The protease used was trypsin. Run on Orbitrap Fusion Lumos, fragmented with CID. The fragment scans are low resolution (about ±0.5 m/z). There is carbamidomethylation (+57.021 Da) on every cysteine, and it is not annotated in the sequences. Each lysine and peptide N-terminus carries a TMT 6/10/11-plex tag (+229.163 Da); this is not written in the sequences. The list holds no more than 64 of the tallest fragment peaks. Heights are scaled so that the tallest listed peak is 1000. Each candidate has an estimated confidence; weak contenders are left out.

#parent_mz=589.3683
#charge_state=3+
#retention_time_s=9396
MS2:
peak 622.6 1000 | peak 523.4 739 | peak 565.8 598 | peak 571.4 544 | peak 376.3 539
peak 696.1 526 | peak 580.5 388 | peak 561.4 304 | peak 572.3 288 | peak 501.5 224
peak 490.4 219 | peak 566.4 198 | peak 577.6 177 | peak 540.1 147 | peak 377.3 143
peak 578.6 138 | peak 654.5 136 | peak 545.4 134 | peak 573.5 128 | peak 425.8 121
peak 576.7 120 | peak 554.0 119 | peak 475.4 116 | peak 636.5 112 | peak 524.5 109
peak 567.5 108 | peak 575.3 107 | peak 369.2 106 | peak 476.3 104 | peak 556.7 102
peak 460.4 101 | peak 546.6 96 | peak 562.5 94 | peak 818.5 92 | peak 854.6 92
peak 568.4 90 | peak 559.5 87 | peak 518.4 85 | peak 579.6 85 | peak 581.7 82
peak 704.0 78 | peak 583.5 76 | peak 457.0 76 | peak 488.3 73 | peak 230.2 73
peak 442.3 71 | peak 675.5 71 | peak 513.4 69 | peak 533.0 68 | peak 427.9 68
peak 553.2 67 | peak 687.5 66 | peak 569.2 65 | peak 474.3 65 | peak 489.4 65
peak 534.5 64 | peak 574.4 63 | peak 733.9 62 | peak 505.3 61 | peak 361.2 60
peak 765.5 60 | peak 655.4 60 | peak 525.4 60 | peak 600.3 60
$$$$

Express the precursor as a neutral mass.
1765.083 Da, obtained as 3 × (m/z − 1.00728).

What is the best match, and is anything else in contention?
1. LVIVSLM[Oxidation]ELFK, 0.99

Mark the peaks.
376.3 = y1, 377.3 = y1 isotope, 427.9 = b6 2+, 442.3 = b2, 457.0 = y5 2+, 501.5 = b7 2+, 513.4 = y6 2+, 523.4 = y2, 524.5 = y2 isotope, 565.8 = b8 2+, 622.6 = b9 2+, 636.5 = y3, 654.5 = b4, 655.4 = b4 isotope, 696.1 = b10 2+, 765.5 = y4, 854.6 = b6

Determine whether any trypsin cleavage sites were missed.
Zero missed sites.

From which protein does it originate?
Nucleolar complex protein 3 homolog (NOC3L, Q8WTT2), residues 257 to 267.

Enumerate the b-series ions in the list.
b2, b4, b6, b7, b8, b9 and b10.

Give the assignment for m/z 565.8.
m/z 565.8 corresponds to b8 2+, i.e. the first 8 residues (LVIVSLME), charge 2+.